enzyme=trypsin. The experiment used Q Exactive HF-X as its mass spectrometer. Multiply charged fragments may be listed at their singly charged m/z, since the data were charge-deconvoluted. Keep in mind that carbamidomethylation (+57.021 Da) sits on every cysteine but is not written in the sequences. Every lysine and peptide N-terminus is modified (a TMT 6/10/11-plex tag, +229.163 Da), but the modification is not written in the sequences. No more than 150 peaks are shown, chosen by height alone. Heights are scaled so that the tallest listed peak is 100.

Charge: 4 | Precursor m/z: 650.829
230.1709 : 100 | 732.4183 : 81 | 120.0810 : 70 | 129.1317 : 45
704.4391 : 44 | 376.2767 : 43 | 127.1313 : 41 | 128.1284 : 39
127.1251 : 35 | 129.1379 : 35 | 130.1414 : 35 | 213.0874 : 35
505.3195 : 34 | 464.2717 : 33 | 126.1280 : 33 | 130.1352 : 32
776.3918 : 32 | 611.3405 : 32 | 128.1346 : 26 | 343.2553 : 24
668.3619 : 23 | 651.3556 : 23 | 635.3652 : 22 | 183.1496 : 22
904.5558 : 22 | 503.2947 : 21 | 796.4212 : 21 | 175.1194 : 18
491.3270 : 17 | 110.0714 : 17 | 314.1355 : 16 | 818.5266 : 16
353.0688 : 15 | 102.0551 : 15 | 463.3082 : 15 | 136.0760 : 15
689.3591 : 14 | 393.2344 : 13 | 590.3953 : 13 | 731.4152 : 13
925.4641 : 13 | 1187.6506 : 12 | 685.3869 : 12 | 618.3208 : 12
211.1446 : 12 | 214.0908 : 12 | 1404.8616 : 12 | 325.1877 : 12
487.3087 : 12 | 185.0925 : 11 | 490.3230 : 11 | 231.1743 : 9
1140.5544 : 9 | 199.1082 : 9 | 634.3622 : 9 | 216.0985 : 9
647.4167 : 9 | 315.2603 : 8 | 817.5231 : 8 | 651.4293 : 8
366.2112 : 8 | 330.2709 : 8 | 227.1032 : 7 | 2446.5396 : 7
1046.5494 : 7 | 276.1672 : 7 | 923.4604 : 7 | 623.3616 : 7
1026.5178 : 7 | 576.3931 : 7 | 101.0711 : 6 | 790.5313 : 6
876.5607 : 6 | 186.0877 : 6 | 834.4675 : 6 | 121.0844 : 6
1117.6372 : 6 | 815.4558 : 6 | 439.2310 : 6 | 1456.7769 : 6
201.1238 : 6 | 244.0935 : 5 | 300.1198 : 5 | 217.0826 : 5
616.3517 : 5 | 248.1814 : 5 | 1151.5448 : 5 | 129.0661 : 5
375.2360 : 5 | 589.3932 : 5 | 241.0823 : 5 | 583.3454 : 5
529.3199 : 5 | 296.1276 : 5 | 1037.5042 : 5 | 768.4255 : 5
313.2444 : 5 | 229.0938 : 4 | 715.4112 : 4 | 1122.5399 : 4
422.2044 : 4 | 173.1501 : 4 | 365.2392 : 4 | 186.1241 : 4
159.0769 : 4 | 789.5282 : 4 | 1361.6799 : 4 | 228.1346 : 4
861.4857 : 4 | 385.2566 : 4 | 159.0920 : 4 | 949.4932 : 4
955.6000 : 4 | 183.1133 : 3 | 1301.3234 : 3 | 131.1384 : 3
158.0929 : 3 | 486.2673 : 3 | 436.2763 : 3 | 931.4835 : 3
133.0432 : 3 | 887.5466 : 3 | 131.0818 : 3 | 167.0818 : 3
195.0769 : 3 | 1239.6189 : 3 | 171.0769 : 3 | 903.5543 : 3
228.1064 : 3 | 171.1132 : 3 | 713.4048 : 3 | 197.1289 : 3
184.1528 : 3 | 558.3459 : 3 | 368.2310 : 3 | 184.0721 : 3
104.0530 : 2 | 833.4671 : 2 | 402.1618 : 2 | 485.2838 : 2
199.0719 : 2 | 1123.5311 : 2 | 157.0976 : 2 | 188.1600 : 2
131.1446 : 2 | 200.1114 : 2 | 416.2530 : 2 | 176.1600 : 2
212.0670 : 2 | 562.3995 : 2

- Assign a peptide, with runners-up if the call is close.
  YAFGQETNVPLNNFSADQVTR (confidence 0.99)

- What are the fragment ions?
  imm. Q = 101.0711; imm. E = 102.0551; imm. F = 120.0810; imm. F M+1 = 121.0844; reporter = 126.1280; reporter = 127.1251; reporter = 127.1313; reporter = 128.1284; reporter = 128.1346; reporter = 129.1317; reporter = 129.1379; reporter = 130.1352; reporter = 130.1414; reporter = 131.1384; reporter = 131.1446; imm. Y = 136.0760; y1-NH3+ = 158.0929; y1+ = 175.1194; cleaved tag = 230.1709; cleaved tag M+1 = 231.1743; y2+ = 276.1672; PLN internal = 325.1877; a1+ = 365.2392; y3+ = 375.2360; b1+ = 393.2344; SADQ internal = 402.1618; a2+ = 436.2763; PLNN internal = 439.2310; b2+ = 464.2717; y4-H2O+ = 485.2838; y4-NH3+ = 486.2673; y4+ = 503.2947; a3+ = 583.3454; b3+ = 611.3405; y5+ = 618.3208; b4+ = 668.3619; y6+ = 689.3591; a5+ = 768.4255; y7+ = 776.3918; b5+ = 796.4212; y8+ = 923.4604; b6+ = 925.4641; b7+ = 1026.5178; y9+ = 1037.5042; b8-H2O+ = 1122.5399; b8+ = 1140.5544; y10+ = 1151.5448; b9+ = 1239.6189; y12+ = 1361.6799

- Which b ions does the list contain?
  b1, b2, b3, b4, b5, b6, b7, b8 and b9.